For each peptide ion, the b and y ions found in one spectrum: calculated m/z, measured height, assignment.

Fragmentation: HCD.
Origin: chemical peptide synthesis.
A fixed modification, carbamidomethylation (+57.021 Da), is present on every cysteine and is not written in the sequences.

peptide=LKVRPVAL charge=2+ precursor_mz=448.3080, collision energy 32
132.102 (16) y1 | 203.139 (8) y2 | 242.186 (6) b2
249.182 (1) b4 2+ | 297.708 (2) b5 2+ | 341.255 (3) b3
347.242 (3) b6 2+ | 382.761 (4) b7 2+ | 391.766 (15) y7 2+
399.260 (4) y4 | 497.356 (5) b4 | 555.361 (14) y5
654.430 (100) y6 | 693.477 (9) b6 | 764.514 (14) b7
782.525 (24) y7

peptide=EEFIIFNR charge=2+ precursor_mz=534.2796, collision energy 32
175.119 (6) y1 | 259.092 (26) b2 | 275.161 (1) y4 2+
289.162 (7) y2 | 406.161 (10) b3 | 436.230 (54) y3
519.245 (2) b4 | 549.314 (100) y4 | 662.398 (34) y5
809.467 (36) y6 | 938.509 (1) y7

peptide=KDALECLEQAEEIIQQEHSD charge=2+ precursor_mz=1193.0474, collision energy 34
221.077 (2) y2 | 244.129 (27) b2 | 315.166 (19) b3
358.136 (100) y3 | 428.250 (22) b4 | 487.178 (28) y4
557.293 (31) b5 | 579.777 (2) b10 2+ | 615.237 (31) y5
644.298 (3) b11 2+ | 708.819 (8) b12 2+ | 717.324 (23) b6
743.295 (38) y6 | 765.361 (2) b13 2+ | 830.408 (25) b7
856.380 (37) y7 | 959.450 (24) b8 | 969.464 (14) y8
1071.486 (2) y18 2+ | 1083.013 (4) b18 2+ | 1087.509 (13) b9
1098.506 (10) y9 | 1126.529 (2) b19 2+ | 1158.546 (9) b10
1227.549 (10) y10 | 1287.589 (6) b11 | 1298.586 (11) y11
1416.631 (6) b12 | 1426.645 (3) y12 | 1529.715 (2) b13

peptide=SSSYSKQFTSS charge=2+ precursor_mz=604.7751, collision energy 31
106.050 (12) y1 | 175.071 (97) b2 | 193.082 (33) y2
262.103 (13) b3 | 425.167 (10) b4 | 474.227 (9) y8 2+
508.738 (11) b9 2+ | 552.254 (10) b10 2+ | 569.257 (11) y5
640.294 (17) b6 | 697.352 (30) y6 | 768.352 (53) b7
784.384 (100) y7 | 915.421 (47) b8 | 947.447 (53) y8
1034.479 (43) y9

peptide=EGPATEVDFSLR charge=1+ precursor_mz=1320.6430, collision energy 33
175.119 (25) y1 | 284.124 (2) b3 | 288.203 (4) y2
355.161 (3) b4 | 375.235 (7) y3 | 456.209 (2) b5
522.303 (100) y4 | 585.251 (5) b6 | 637.330 (6) y5
684.320 (3) b7 | 736.399 (15) y6 | 799.347 (3) b8
865.441 (3) y7 | 946.415 (2) b9 | 966.489 (3) y8
1134.579 (4) y10 | 1191.600 (25) y11

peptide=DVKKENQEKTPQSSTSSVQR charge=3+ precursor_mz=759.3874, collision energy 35
175.119 (12) y1 | 215.103 (6) b2 | 303.178 (4) y2
343.198 (3) b3 | 402.246 (3) y3 | 471.293 (3) b4
489.278 (6) y4 | 538.770 (100) y10 2+ | 550.291 (19) b9 2+
576.310 (17) y5 | 589.294 (16) y11 2+ | 600.335 (10) b5
600.815 (40) b10 2+ | 653.341 (4) y12 2+ | 677.358 (17) y6
713.370 (9) b12 2+ | 714.378 (6) b6 | 764.390 (31) y7
800.402 (4) b14 2+ | 838.914 (12) y15 2+ | 842.437 (6) b7
851.422 (74) y8 | 894.442 (8) b16 2+ | 903.435 (18) y16 2+
967.482 (29) y17 2+ | 971.479 (10) b8 | 979.480 (19) y9
1031.530 (9) y18 2+ | 1076.533 (83) y10 | 1099.574 (8) b9
1177.581 (18) y11 | 1200.622 (10) b10 | 1305.676 (3) y12

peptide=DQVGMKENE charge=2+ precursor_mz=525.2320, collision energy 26
148.060 (24) y1 | 244.093 (100) b2 | 262.103 (4) y2
343.161 (20) b3 | 400.183 (4) b4 | 519.241 (13) y4
531.223 (2) b5 | 650.281 (9) y5 | 707.303 (76) y6
788.361 (4) b7 | 806.371 (63) y7 | 902.404 (7) b8

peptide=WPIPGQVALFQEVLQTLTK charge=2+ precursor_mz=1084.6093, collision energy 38
147.113 (17) y1 | 248.160 (34) y2 | 284.139 (73) b2
361.245 (16) y3 | 397.223 (100) b3 | 462.292 (27) y4
494.276 (3) b4 | 590.351 (15) y5 | 679.356 (3) b6
703.435 (23) y6 | 778.425 (11) b7 | 802.503 (11) y7
849.462 (15) b8 | 931.546 (7) y8 | 962.546 (32) b9
1059.604 (9) y9 | 1109.614 (9) b10 | 1206.673 (14) y10
1237.673 (3) b11 | 1319.757 (7) y11 | 1366.715 (6) b12
1390.794 (7) y12 | 1465.784 (2) b13

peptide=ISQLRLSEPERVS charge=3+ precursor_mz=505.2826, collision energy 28
201.123 (8) b2 | 294.161 (9) y5 2+ | 536.791 (3) y9 2+
587.315 (14) y5 | 593.333 (12) y10 2+ | 598.367 (1) b5
657.362 (40) y11 2+ | 700.878 (100) y12 2+ | 716.357 (2) y6
927.526 (2) b8

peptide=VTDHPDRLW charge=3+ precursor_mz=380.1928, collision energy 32
205.097 (4) y1 | 343.685 (4) y5 2+ | 412.214 (14) y6 2+
469.728 (2) y7 2+ | 474.282 (13) y3 | 520.251 (5) y8 2+
589.309 (8) y4 | 686.362 (100) y5 | 823.421 (5) y6

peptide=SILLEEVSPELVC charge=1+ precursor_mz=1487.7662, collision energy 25
179.048 (2) y1 | 278.117 (3) y2 | 314.207 (6) b3
391.201 (4) y3 | 427.292 (6) b4 | 556.334 (9) b5
617.296 (100) y5 | 685.377 (22) b6 | 704.328 (48) y6
784.445 (23) b7 | 803.397 (8) y7 | 871.477 (32) b8
932.439 (4) y8 | 968.530 (3) b9 | 1061.482 (2) y9
1097.573 (10) b10 | 1174.566 (2) y10 | 1210.656 (17) b11
1287.650 (1) y11 | 1309.725 (16) b12

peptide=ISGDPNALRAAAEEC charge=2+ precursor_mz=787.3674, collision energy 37
179.048 (100) y1 | 201.123 (31) b2 | 258.145 (3) b3
308.091 (11) y2 | 373.172 (15) b4 | 437.134 (1) y3
508.171 (1) y4 | 601.285 (2) y11 2+ | 655.305 (2) b7
806.346 (9) y7 | 919.430 (9) y8 | 924.490 (2) b9
990.467 (9) y9 | 995.527 (10) b10 | 1066.564 (5) b11
1104.510 (8) y10 | 1137.601 (3) b12 | 1201.563 (58) y11
1266.644 (5) b13 | 1316.590 (1) y12 | 1373.611 (5) y13
1395.686 (2) b14 | 1460.643 (7) y14

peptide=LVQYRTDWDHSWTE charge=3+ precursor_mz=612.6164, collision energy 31
148.060 (82) y1 | 213.160 (54) b2 | 249.108 (44) y2
341.218 (10) b3 | 435.187 (10) y3 | 522.219 (5) y4
657.815 (22) b10 2+ | 659.278 (9) y5 | 666.784 (6) y10 2+
701.331 (29) b11 2+ | 748.315 (27) y11 2+ | 812.345 (100) y12 2+
844.894 (9) b13 2+ | 861.879 (37) y13 2+ | 876.457 (8) b7
960.385 (4) y7 | 1177.564 (13) b9 | 1314.623 (2) b10